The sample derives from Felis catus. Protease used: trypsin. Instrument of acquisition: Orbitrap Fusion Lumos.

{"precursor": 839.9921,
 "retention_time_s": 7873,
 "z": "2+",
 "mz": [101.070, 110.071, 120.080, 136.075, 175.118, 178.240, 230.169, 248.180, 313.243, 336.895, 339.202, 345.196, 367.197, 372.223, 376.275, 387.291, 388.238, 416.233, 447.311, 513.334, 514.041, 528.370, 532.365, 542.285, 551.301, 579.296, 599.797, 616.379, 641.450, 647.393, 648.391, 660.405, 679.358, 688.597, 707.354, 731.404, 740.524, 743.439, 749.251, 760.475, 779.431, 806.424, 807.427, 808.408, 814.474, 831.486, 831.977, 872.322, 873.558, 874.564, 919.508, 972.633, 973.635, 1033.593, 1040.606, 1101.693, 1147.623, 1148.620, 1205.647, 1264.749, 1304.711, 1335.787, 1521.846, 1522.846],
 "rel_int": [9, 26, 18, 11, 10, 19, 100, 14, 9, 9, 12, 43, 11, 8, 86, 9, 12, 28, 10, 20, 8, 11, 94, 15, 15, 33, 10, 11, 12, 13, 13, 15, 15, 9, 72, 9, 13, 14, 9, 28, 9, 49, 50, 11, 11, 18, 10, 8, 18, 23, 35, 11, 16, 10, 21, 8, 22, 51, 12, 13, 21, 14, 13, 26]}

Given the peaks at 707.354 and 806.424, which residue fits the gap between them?
Spacing 99.070 -> valine (V), residue mass 99.068.

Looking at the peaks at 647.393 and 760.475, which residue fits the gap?
The interval measures 113.082 and matches leucine or isoleucine (L/I), residue mass 113.084.

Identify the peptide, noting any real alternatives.
(+229.16)-DAYQVILDGVK(+229.16) (almost certain, 99%)

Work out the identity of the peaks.
y1: 376.275
y3: 532.365
y4: 647.393
y5: 760.475
y6: 873.558
y7: 972.633
b1: 345.196
b2: 416.233
b3: 579.296
b4: 707.354
b5: 806.424
b6: 919.508
b8: 1147.623
a2: 388.238
a3: 551.301
a4: 679.358
imm. Q: 101.070
imm. Y: 136.075
whole tag: 230.169
b5+i: 807.427

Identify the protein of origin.
Apoptosis inhibitor 5 (API5, A0ABI7ZNT8), residues 26 to 36.

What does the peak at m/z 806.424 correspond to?
m/z: 806.424 | Ion: b5 | Description: the first 5 residues (DAYQV), charge 1+